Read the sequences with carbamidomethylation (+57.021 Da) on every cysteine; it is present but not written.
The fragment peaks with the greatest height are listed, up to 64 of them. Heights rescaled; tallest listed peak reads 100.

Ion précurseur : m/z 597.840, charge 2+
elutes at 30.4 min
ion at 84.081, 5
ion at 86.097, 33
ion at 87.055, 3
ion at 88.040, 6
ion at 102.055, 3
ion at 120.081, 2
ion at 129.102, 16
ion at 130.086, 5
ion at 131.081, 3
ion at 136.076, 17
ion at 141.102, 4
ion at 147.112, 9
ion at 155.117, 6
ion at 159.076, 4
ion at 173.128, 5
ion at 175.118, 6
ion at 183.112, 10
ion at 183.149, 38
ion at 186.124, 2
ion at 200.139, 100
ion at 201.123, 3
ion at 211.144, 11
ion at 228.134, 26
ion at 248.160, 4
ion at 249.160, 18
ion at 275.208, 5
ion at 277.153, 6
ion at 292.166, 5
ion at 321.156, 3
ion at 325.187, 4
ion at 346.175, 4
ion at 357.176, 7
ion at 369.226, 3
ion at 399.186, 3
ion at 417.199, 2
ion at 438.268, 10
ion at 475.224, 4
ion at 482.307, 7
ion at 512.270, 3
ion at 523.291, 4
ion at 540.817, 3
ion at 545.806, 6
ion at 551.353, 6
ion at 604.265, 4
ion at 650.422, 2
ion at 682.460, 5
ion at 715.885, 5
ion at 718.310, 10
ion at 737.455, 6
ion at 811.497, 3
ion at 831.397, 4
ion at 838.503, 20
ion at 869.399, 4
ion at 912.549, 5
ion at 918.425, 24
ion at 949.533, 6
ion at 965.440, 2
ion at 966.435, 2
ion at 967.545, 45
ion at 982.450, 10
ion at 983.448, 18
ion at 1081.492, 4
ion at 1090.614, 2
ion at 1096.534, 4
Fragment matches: [(84.081, "K-NH3 immonium"), (86.097, "L/I immonium"), (87.055, "a1"), (102.055, "E immonium"), (129.102, "y1-H2O"), (130.086, "y1-NH3"), (136.076, "Y immonium"), (147.112, "y1"), (200.139, "a2"), (228.134, "b2"), (275.208, "y2"), (292.166, "internal YK"), (357.176, "b3"), (369.226, "y6^2"), (417.199, "internal ETSV"), (438.268, "y3"), (540.817, "y9^2"), (551.353, "y4"), (650.422, "y5"), (737.455, "y6"), (838.503, "y7"), (949.533, "y8-H2O"), (967.545, "y8")]
Putative IDs:
- NIETSVIYKK (99%)
Formula: C54H91N13O17 | Calculated mass: 1193.6656 Da | Share of listed intensity explained: 55% | Residues whose order the peaks leave open: none
Looks chimeric with: IYSINEGNER/2 at m/z 597.79, with y1 175.118, b2 277.153, y4 475.224, y5 604.265, y6 718.310, y7 831.397, y8 918.425, y9 1081.492

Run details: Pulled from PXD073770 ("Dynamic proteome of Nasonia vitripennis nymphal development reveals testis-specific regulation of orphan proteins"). The origin of the sample is Nasonia vitripennis. Digested with trypsin. Tandem mass spectra were obtained on Q Exactive HF.